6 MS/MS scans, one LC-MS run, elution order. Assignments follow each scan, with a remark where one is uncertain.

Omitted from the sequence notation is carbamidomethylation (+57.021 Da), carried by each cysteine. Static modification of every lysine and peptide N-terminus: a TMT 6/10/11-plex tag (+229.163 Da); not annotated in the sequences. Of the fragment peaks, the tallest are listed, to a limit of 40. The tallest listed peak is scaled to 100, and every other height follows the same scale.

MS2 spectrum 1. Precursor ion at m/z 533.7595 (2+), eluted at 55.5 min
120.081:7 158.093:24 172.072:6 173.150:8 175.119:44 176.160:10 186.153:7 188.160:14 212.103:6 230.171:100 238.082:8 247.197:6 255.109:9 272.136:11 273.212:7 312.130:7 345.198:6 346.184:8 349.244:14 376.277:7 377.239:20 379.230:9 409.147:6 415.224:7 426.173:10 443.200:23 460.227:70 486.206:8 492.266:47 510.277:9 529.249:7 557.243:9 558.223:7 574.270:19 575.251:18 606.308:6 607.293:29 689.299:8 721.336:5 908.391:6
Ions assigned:
m/z 175.119: y1
m/z 346.184: y3
m/z 460.227: y4
m/z 575.251: y5
m/z 377.239: b1
m/z 492.266: b2
m/z 607.293: b3
m/z 721.336: b4
m/z 158.093: y1-NH3
m/z 272.136: y2-NH3
m/z 443.200: y4-NH3
m/z 558.223: y5-NH3
m/z 349.244: a1
m/z 172.072: NG internal
m/z 120.081: imm(F)
m/z 230.171: cleaved tag
What it could be:
  FDN[Deamidated]NGNR [very high]
Theoretical neutral mass: 1065.5042 Da
Protein's organism: Mus musculus

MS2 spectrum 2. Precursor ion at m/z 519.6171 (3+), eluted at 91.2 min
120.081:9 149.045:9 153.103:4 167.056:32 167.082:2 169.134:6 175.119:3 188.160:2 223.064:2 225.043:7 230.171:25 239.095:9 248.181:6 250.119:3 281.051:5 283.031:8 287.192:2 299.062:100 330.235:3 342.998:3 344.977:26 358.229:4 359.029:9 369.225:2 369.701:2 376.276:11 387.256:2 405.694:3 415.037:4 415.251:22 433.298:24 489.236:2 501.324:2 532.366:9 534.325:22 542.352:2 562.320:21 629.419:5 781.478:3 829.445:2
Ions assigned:
m/z 376.276: y1
m/z 433.298: y2
m/z 532.366: y3
m/z 629.419: y4
m/z 287.192: b1
m/z 358.229: b2
m/z 415.251: b3
m/z 562.320: b4
m/z 829.445: b7-H3PO4
m/z 330.235: a2
m/z 387.256: a3
m/z 534.325: a4
m/z 120.081: imm(F)
m/z 230.171: cleaved tag
What it could be:
  GAGFPST[Phospho]PVGK selected as M+1 [moderate]
  GAGFPS[Phospho]TPVGK selected as M+1 [very low]
These differ only in where the modification sits.
Protein's organism: Mus musculus

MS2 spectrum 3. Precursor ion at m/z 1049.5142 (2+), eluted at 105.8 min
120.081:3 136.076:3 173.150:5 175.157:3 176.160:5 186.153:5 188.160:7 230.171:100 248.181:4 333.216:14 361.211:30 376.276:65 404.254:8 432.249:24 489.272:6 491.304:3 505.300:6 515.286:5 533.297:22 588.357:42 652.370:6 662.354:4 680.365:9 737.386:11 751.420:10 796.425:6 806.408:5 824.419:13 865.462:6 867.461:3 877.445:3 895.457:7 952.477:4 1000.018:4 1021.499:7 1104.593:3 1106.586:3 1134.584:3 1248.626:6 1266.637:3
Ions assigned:
m/z 376.276: y1
m/z 491.304: y2
m/z 588.357: y3
m/z 751.420: y4
m/z 865.462: y5
m/z 361.211: b1
m/z 432.249: b2
m/z 533.297: b3
m/z 680.365: b4
m/z 737.386: b5
m/z 824.419: b6
m/z 895.457: b7
m/z 952.477: b8
m/z 1104.593: y8-H3PO4
m/z 515.286: b3-H2O
m/z 662.354: b4-H2O
m/z 806.408: b6-H2O
m/z 877.445: b7-H2O
m/z 1021.499: b9-H3PO4
m/z 1134.584: b10-H3PO4
m/z 1248.626: b11-H3PO4
m/z 333.216: a1
m/z 404.254: a2
m/z 505.300: a3
m/z 652.370: a4
m/z 796.425: a6
m/z 867.461: a7
m/z 1000.018: precursor-H3PO4++
m/z 120.081: imm(F)
m/z 136.076: imm(Y)
m/z 230.171: cleaved tag
What it could be:
  MATFGSAGS[Phospho]INYPDK selected as M+1 [very high]
Theoretical neutral mass: 2096.0055 Da
Protein's organism: Mus musculus

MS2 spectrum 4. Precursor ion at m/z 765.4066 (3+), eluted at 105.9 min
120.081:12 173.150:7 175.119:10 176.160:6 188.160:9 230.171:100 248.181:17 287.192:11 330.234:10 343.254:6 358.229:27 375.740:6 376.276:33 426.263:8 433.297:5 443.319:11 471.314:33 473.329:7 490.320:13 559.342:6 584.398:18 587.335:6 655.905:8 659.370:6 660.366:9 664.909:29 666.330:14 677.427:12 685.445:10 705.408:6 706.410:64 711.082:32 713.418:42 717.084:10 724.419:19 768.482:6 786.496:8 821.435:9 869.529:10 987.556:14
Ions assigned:
m/z 376.276: y1
m/z 433.297: y2
m/z 490.320: y3
m/z 724.419: y5
m/z 287.192: b1
m/z 358.229: b2
m/z 471.314: b3
m/z 584.398: b4
m/z 685.445: b5
m/z 786.496: b6
m/z 559.342: y4-H2O
m/z 706.410: y5-H2O
m/z 821.435: y6-H2O
m/z 768.482: b6-H2O
m/z 869.529: b7-CH4SO
m/z 330.234: a2
m/z 443.319: a3
m/z 120.081: imm(F)
m/z 230.171: cleaved tag
What it could be:
  GAILTTM[Oxidation]LAT[Phospho]RN[Deamidated]FSGGK selected as M+1 [high]
Theoretical neutral mass: 2292.1955 Da
Protein's organism: Mus musculus

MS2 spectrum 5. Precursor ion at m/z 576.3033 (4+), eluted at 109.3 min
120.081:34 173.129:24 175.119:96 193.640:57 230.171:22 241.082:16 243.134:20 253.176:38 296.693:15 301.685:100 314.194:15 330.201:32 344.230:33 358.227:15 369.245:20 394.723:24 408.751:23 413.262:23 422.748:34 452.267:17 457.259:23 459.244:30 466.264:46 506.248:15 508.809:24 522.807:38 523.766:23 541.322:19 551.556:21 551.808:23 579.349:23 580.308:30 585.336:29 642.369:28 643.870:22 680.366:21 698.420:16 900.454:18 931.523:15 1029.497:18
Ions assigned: no assignments
What it could be: no confident match

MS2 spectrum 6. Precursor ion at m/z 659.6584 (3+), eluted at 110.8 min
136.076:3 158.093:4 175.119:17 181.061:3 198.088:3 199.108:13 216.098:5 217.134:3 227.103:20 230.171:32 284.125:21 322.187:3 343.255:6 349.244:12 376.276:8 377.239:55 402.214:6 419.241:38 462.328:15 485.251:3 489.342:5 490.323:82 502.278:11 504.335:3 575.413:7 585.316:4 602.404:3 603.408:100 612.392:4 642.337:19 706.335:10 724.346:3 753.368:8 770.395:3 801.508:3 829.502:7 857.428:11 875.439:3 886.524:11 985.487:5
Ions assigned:
m/z 175.119: y1
m/z 322.187: y2
m/z 419.241: y3
m/z 377.239: b1
m/z 490.323: b2
m/z 603.408: b3
m/z 829.502: b5
m/z 886.524: b6
m/z 158.093: y1-NH3
m/z 402.214: y3-NH3
m/z 502.278: y4-H3PO4
m/z 706.335: y6-H3PO4
m/z 349.244: a1
m/z 462.328: a2
m/z 575.413: a3
m/z 801.508: a5
m/z 198.088: SQ-H2O internal
m/z 199.108: PE-CO internal
m/z 216.098: SQ internal
m/z 227.103: PE internal
m/z 284.125: PEG internal
m/z 230.171: cleaved tag
What it could be:
  FILPEGASQGM[Oxidation]T[Phospho]PFR selected as M+1 [moderate]
  FILPEGAS[Phospho]QGM[Oxidation]TPFR selected as M+1 [very low]
These differ only in where the modification sits.
Protein's organism: Mus musculus

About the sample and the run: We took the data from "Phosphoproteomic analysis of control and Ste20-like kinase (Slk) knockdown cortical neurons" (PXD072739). The sample analysed here came from Mus musculus. The study asks which phosphorylation sites in mouse cortical neurons depend on the kinase SLK. Cultured neurons were transduced with control or shRNA against Slk lentivirus (5 replicates each), TMT10plex-labelled, combined, phospho-enriched and fractionated, so each run holds all conditions mixed. Neurons lysed in SDS buffer with phosphatase inhibitors, lyophilized, trypsin digested, TMT10plex labelled, pooled, phosphopeptide enriched, fractionated by hydrophilic ion chromatography, analysed by nano LC-MS/MS on a Q Exactive. The sample: material: cultured cortical neurons; time: 14-15 days in vitro; medium: Basal Medium Eagle with B-27, FBS, glucose, L-glutamine; extract: phosphopeptide enrichment; mixed conditions: control vector (channels 126-128C) and Slk knockdown shRNA (channels 129N-131). Cleaved with trypsin. Note that the data were acquired on Q Exactive with HCD fragmentation.